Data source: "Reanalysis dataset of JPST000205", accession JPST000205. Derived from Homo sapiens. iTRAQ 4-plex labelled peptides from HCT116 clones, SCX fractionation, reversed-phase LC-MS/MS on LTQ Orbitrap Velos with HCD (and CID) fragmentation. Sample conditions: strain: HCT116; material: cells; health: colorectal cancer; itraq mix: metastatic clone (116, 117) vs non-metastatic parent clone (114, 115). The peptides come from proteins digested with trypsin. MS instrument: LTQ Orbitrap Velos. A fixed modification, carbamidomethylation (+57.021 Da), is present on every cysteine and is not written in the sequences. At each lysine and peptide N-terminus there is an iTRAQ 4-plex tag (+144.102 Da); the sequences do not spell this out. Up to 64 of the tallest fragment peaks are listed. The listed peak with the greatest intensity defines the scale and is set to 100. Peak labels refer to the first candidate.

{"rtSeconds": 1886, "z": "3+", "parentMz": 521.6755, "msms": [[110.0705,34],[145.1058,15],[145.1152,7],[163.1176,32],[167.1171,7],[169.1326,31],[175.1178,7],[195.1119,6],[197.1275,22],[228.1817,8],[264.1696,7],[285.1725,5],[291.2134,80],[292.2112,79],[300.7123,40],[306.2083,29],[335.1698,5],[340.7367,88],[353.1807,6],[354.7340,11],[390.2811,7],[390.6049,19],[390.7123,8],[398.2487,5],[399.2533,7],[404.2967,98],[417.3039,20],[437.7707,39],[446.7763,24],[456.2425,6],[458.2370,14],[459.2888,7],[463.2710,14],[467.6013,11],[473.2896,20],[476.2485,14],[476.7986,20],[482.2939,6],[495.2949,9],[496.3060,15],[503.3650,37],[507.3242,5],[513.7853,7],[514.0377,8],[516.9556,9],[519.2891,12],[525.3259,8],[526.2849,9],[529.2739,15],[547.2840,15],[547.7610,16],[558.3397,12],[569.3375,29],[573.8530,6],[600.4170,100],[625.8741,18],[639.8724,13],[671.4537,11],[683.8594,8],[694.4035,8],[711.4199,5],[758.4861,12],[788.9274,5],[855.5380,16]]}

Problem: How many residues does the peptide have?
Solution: Its length is 11 residues.

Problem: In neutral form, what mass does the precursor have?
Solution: Mass (neutral) 1562.005 Da, computed as (m/z − 1.00728) × 3.

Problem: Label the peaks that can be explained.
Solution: 145.11: tag ion, 167.12: PP-CO internal, 169.13: PV-CO internal, 195.11: PP internal, 197.13: PV internal, 291.21: y1, 300.71: y4++, 306.21: b3++, 353.18: PPSA internal, 354.73: b4++, 404.30: y2, 417.30: b1, 437.77: b6-H2O++, 446.78: b6++, 473.29: b7-H2O++, 476.25: PPPPS internal, 476.80: y8++, 482.29: b7++, 503.37: y3, 525.33: y9++, 547.28: PPPPSA internal, 573.85: y10++, 600.42: y4, 671.45: y5, 758.49: y6, 855.54: y7

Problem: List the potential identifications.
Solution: KPPPPSAPVIK, 0.90

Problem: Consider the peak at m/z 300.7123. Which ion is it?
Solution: m/z 300.7123 corresponds to y4++, i.e. the last 4 residues (PVIK), charge 2+.

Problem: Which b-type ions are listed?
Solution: b1, b3, b4, b6 and b7.